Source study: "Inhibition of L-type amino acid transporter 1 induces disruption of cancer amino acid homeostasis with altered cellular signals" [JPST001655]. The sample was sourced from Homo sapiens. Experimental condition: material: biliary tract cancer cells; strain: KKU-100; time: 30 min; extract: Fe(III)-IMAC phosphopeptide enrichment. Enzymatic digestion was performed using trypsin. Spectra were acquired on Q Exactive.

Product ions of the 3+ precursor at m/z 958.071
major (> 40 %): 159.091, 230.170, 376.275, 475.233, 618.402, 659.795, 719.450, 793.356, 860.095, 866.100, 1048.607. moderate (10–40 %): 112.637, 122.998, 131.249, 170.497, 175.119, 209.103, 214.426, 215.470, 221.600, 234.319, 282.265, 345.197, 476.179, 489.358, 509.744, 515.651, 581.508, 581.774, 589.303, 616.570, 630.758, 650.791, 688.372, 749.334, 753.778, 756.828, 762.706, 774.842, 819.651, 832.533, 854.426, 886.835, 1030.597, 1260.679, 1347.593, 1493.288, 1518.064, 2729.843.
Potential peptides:
  [TMT6plex]-DTYS[Phospho]DRSGS[Phospho]SS[Phospho]PDSEITELK[TMT6plex] | 35%
  [TMT6plex]-DTYS[Phospho]DRS[Phospho]GSSS[Phospho]PDSEITELK[TMT6plex] | 20%
  [TMT6plex]-DT[Phospho]YSDRSGS[Phospho]SS[Phospho]PDSEITELK[TMT6plex] | 10%
  [TMT6plex]-DTYS[Phospho]DRSGS[Phospho]S[Phospho]SPDSEITELK[TMT6plex] | 10%
  none of these | 25%
Explained peaks, taking the likeliest candidate: whole tag 230.170 | b1 345.197 | y1 376.275 | b6-98^2+ 475.233 | y2 489.358 | y3 618.402 | b9-98^2+ 630.758 | y4 719.450 | b5-98 793.356 | y5 832.533 | y7-18 1030.597 | y7 1048.607 | y9 1260.679